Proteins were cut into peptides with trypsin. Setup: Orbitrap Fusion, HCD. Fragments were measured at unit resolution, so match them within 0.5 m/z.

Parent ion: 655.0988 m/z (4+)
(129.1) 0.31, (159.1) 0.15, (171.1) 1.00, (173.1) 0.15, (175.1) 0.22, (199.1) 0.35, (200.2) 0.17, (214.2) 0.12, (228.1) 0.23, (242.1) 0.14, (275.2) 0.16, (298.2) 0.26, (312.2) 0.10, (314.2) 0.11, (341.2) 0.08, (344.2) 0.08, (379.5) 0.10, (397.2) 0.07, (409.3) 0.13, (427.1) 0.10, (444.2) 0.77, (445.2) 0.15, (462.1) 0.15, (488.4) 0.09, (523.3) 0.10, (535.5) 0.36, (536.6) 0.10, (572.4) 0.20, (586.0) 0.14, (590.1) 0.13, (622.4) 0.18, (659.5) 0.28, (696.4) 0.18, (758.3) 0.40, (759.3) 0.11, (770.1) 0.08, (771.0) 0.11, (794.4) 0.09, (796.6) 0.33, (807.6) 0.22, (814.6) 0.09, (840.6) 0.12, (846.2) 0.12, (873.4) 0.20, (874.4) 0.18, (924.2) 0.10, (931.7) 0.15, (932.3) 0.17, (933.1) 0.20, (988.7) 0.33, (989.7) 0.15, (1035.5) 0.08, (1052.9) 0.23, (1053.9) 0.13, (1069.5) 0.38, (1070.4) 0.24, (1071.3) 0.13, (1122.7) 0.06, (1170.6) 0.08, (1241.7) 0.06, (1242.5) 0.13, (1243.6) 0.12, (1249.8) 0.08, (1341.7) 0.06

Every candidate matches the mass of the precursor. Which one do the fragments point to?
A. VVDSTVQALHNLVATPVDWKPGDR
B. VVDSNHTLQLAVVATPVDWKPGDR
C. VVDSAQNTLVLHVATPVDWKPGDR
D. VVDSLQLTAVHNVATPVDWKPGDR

Which one? D, VVDSLQLTAVHNVATPVDWKPGDR. Matched b and y fragment ions: 15 for A, 17 for B, 14 for C and 20 for D.

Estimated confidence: 0.99
Ion assignments: {"159.1": "W immonium", "171.1": "a2", "175.1": "y1", "199.1": "b2", "314.2": "b3", "427.1": "y4-NH3", "444.2": "y4", "445.2": "y4 isotope", "535.5": "y9++", "586.0": "y10++", "659.5": "y18+++", "758.3": "y6", "759.3": "y6 isotope", "796.6": "y14++", "814.6": "b16-H2O++", "846.2": "y15++", "873.4": "y7", "932.3": "y17++", "988.7": "y18++", "1052.9": "y19++", "1069.5": "y9", "1070.4": "y9 isotope", "1170.6": "y10", "1241.7": "y11"}